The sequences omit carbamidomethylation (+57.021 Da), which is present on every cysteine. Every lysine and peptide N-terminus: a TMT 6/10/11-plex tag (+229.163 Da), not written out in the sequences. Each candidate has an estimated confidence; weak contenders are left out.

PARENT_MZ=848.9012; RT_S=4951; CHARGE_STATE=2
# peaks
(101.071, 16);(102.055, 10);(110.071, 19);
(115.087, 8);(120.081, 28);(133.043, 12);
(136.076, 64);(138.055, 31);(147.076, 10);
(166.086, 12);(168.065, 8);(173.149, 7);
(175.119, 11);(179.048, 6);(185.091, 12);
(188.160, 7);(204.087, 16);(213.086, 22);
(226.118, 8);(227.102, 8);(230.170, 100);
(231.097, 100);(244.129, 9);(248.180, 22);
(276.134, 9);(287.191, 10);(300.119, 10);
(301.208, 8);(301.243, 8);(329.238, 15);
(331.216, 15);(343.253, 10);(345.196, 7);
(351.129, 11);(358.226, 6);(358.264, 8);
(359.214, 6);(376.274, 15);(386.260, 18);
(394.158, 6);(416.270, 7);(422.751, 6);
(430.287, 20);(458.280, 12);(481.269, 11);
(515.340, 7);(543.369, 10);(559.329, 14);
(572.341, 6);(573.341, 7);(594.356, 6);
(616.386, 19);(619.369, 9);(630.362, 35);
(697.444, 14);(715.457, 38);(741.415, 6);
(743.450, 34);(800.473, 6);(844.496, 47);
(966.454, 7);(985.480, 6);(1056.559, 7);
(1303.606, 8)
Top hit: VETALTPDSCYPD - confident, 99%
Modified residues: only the fixed ones
Chemical formula: C70[13C]4H114N15[15N]O27S
Matched intensity: 52%
Cleavages seen: 8 of 12
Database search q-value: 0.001
Precursor neutral mass: 1695.788 Da
Specificity: one end was not made by the enzyme
Labelled peaks:
y2	231.097
y3	394.158
b1	329.238
b2	458.280
b3	559.329
b4	630.362
b5	743.450
b6	844.496
y2-H2O	213.086
a1	301.243
a2	430.287
a5	715.457
int(PDS)	300.119
E immonium	102.055
C(cam) immonium	133.043
Y immonium	136.076
intact tag	230.170

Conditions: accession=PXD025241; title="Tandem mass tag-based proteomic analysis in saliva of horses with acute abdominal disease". The specimen is from Equus caballus. Conditions of this sample: material: saliva; mixed conditions: acute abdominal disease and healthy horses with pooled internal standard. The protease here was trypsin. Instrument used: Q Exactive Plus.